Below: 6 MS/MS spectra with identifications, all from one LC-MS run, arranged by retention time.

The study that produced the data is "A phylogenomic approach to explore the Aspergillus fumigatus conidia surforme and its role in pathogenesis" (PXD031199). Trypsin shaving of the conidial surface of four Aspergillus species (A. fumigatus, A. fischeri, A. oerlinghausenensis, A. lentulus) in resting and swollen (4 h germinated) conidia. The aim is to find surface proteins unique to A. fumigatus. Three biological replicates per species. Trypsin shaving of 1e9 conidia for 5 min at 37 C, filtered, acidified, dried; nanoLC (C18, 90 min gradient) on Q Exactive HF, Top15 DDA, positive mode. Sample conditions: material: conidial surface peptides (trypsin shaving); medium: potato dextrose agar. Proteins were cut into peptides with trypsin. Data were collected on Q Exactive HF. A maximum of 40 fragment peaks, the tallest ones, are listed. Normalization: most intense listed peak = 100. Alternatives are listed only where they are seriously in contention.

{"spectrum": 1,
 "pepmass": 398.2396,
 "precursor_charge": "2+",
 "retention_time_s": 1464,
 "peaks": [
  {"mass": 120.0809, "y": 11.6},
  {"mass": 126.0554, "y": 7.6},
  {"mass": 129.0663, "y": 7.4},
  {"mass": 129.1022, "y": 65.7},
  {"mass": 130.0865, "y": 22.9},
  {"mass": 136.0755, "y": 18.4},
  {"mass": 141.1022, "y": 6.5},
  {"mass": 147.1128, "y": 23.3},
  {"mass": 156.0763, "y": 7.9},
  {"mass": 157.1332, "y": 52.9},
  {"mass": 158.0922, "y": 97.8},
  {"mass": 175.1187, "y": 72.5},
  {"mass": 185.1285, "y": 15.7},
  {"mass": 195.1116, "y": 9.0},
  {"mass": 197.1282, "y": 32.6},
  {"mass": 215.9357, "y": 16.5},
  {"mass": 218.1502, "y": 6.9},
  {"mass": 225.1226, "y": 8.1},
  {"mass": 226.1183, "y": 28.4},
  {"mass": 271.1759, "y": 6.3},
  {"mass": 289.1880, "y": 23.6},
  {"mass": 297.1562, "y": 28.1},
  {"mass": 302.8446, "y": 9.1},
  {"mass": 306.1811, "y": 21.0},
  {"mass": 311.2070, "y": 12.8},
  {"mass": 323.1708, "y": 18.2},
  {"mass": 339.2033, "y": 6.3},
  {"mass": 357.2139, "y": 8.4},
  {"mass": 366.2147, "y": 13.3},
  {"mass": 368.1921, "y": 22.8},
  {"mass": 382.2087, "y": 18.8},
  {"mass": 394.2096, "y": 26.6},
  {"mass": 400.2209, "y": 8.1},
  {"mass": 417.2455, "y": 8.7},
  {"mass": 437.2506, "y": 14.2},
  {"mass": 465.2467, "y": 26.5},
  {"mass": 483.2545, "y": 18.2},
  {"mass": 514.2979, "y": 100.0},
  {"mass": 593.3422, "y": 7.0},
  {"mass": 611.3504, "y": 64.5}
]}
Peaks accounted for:
- y1-H2O, 129.1022
- y1-NH3, 130.0865
- y1, 147.1128
- a2, 157.1332
- b2, 185.1285
- y2, 218.1502
- y3-H2O, 271.1759
- y3, 289.1880
- internal PQA, 297.1562
- y6++, 306.1811
- internal PPQ, 323.1708
- internal PQAA, 368.1921
- internal APPQ, 394.2096
- y4-NH3, 400.2209
- y4, 417.2455
- internal PPQAA, 465.2467
- y5, 514.2979
- y6, 611.3504
Candidate: LAPPQAAK
Estimated confidence: 0.99
Theoretical neutral mass: 794.4650 Da; Mass error: -0.5 ppm; Matched intensity: 56%; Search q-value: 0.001; Order not shown by the fragments: L1-A2

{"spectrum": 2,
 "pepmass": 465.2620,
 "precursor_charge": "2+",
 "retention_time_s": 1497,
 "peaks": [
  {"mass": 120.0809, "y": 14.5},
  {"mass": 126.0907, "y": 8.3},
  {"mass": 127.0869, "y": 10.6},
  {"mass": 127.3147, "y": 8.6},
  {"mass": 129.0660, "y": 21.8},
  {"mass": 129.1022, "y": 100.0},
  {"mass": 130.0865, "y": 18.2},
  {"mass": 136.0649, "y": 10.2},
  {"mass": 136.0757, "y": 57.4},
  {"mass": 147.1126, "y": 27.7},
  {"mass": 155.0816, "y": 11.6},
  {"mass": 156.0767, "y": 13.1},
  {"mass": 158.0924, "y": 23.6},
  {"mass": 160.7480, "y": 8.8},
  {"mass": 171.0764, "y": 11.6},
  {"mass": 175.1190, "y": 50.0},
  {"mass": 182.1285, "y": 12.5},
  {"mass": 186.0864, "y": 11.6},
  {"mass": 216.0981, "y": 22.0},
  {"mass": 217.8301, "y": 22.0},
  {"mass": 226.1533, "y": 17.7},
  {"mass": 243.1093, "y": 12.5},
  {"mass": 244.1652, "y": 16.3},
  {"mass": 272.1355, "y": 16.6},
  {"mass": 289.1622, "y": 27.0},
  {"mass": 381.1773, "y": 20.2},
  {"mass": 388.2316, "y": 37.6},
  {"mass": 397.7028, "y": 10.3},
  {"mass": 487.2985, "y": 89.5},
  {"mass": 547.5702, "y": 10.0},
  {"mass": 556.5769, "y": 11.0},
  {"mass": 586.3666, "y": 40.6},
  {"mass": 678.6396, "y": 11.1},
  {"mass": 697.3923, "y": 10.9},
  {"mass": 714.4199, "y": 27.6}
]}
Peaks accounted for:
- y1-NH3, 158.0924
- y1, 175.1190
- b2, 216.0981
- internal NQ, 243.1093
- y3-NH3, 272.1355
- y3, 289.1622
- y4, 388.2316
- y5, 487.2985
- y6, 586.3666
- y7, 714.4199
Candidate: TNQVVVGGR
Estimated confidence: 0.99
Theoretical neutral mass: 928.5090 Da; Mass error: +0.5 ppm; Matched intensity: 42%; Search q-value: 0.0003; Order not shown by the fragments: T1-N2

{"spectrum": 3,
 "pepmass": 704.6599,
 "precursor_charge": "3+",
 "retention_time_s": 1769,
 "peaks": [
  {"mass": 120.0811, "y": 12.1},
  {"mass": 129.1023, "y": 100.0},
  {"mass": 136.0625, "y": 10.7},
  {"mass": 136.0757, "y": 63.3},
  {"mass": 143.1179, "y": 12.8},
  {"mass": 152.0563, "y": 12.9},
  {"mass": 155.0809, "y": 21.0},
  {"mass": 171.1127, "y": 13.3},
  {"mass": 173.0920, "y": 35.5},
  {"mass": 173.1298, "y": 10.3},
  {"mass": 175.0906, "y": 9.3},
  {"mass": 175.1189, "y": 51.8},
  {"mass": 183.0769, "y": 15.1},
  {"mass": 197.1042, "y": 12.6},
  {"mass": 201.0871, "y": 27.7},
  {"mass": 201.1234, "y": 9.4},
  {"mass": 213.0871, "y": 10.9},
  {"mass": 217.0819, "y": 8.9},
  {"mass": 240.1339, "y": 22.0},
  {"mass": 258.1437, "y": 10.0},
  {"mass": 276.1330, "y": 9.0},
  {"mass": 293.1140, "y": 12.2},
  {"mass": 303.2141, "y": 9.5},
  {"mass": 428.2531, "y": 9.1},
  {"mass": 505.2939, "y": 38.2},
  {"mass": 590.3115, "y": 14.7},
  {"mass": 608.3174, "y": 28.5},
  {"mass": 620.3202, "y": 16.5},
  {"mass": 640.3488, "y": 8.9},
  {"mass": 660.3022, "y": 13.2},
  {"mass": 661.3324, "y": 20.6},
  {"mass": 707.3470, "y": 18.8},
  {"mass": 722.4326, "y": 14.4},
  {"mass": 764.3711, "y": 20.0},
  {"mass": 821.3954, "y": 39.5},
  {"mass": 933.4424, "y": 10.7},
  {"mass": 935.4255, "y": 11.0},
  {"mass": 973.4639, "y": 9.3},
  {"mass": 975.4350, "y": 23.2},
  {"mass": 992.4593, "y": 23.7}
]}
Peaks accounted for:
- Imm-Y, 136.0757
- internal GI-CO, 143.1179
- internal GI, 171.1127
- a2, 173.0920
- y1, 175.1189
- b2-H2O, 183.0769
- b2, 201.0871
- internal EK-H2O, 240.1339
- internal EK, 258.1437
- internal YE, 293.1140
- y2, 303.2141
- internal EKGI, 428.2531
- y4, 505.2939
- y5, 620.3202
- b6-H2O, 660.3022
- y6, 707.3470
- y7, 764.3711
- y8, 821.3954
- y9, 935.4255
- b9-H2O, 973.4639
- y10-NH3, 975.4350
- y10, 992.4593
Candidate: EAYEKGIEAEGNGGSDAMKR
Estimated confidence: 0.99
Theoretical neutral mass: 2110.9589 Da; Mass error: -0.5 ppm; Matched intensity: 60%; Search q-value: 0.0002; Order not shown by the fragments: E1-A2, Y3-E10, A17-M18

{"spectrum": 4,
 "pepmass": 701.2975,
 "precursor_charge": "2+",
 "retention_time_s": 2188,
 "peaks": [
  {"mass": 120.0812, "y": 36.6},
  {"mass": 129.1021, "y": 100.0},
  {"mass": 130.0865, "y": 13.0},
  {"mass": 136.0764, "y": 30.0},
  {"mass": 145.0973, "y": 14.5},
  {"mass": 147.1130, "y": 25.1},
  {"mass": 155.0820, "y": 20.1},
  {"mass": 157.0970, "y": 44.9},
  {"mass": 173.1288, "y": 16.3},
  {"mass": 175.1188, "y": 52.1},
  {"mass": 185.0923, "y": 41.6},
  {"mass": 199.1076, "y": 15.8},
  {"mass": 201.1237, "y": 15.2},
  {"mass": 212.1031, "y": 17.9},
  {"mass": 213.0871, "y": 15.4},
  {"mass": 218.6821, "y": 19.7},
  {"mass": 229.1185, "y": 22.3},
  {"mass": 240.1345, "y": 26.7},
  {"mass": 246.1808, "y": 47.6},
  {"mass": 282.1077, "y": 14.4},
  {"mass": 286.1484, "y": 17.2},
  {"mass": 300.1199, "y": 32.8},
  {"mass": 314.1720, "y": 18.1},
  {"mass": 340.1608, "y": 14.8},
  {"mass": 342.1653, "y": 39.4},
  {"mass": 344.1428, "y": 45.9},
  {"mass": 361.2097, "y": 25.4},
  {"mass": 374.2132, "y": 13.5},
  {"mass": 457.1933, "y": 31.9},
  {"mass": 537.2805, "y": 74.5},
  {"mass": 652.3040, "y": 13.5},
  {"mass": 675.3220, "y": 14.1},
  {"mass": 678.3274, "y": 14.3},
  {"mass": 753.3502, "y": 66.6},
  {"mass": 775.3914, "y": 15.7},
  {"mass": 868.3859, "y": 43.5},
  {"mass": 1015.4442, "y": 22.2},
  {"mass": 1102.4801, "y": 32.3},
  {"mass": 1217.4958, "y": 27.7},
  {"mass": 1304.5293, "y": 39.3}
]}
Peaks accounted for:
- Imm-F, 120.0812
- Imm-Y, 136.0764
- a2, 157.0970
- y1, 175.1188
- b2, 185.0923
- b3-H2O, 282.1077
- y2-NH3, 286.1484
- b3, 300.1199
- y3, 374.2132
- y4, 537.2805
- y5, 652.3040
- y6, 753.3502
- y7, 868.3859
- y8, 1015.4442
- y9, 1102.4801
- y10, 1217.4958
- y11, 1304.5293
Candidate: PSDSFDTDYAQR
Estimated confidence: 0.99
Theoretical neutral mass: 1400.5844 Da; Mass error: -2.8 ppm; Matched intensity: 51%; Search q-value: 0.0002; Order not shown by the fragments: A10-Q11

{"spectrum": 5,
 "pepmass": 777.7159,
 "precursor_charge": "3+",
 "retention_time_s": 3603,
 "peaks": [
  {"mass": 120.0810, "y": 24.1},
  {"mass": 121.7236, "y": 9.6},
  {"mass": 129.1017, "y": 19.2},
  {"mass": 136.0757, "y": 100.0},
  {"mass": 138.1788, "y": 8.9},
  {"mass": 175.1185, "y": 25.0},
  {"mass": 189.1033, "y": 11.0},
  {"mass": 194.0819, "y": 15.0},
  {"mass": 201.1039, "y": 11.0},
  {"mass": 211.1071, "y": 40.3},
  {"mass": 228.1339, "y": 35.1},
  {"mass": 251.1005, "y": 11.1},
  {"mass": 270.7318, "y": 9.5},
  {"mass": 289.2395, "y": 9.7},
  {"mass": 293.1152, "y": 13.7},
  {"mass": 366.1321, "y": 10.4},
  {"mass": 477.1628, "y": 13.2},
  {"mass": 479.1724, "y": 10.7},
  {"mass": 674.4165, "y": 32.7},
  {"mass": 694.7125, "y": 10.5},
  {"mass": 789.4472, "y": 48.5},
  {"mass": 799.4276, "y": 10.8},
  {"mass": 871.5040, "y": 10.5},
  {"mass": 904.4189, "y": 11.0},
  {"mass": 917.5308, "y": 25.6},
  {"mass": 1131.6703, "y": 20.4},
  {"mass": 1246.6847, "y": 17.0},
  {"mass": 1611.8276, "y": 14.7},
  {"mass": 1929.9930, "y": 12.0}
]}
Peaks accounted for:
- Imm-F, 120.0810
- Imm-Y, 136.0757
- y1, 175.1185
- b2-NH3, 211.1071
- b2, 228.1339
- internal TDFD, 479.1724
- y6, 674.4165
- y7, 789.4472
- y8, 917.5308
- y10, 1131.6703
- y11, 1246.6847
Candidate: VQSDYETDFDTLKDVTSLVR
Estimated confidence: 0.90
Theoretical neutral mass: 2330.1278 Da; Mass error: -0.8 ppm; Matched intensity: 64%; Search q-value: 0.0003; Order not shown by the fragments: V1-Q2, S3-F9, T11-L12, V15-V19

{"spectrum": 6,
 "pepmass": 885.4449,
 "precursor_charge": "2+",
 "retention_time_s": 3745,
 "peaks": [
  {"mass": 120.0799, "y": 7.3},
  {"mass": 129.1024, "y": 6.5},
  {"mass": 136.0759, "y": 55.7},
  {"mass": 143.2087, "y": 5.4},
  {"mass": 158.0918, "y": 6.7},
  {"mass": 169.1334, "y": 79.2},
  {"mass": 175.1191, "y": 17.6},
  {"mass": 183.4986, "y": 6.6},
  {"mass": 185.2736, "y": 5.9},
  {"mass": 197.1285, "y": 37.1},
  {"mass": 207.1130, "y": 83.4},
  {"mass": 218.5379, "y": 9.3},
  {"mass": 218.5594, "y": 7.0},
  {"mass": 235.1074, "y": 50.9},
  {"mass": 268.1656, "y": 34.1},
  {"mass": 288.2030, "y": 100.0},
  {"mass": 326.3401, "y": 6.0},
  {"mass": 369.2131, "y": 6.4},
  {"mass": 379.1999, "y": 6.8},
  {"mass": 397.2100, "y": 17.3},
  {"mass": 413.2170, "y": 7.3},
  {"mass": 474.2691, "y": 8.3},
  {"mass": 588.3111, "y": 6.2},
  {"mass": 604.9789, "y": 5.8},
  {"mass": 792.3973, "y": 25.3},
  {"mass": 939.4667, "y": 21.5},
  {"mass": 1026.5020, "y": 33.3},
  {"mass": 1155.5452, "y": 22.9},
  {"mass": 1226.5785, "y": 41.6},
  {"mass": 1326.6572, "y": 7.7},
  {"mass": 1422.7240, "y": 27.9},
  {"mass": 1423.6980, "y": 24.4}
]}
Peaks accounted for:
- Imm-F, 120.0799
- Imm-Y, 136.0759
- y1-NH3, 158.0918
- internal PV-CO, 169.1334
- y1, 175.1191
- internal PV, 197.1285
- a2, 207.1130
- b2, 235.1074
- internal PVA, 268.1656
- y2, 288.2030
- internal PVAE, 397.2100
- y4, 474.2691
- y5, 588.3111
- y7, 792.3973
- y8, 939.4667
- y9, 1026.5020
- y10, 1155.5452
- y11, 1226.5785
Candidate: AYLPVAESFGFNADLR
Estimated confidence: 0.99
Theoretical neutral mass: 1768.8784 Da; Mass error: -1.8 ppm; Matched intensity: 83%; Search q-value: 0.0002; Order not shown by the fragments: A1-Y2, L3-V5, G10-F11, A13-D14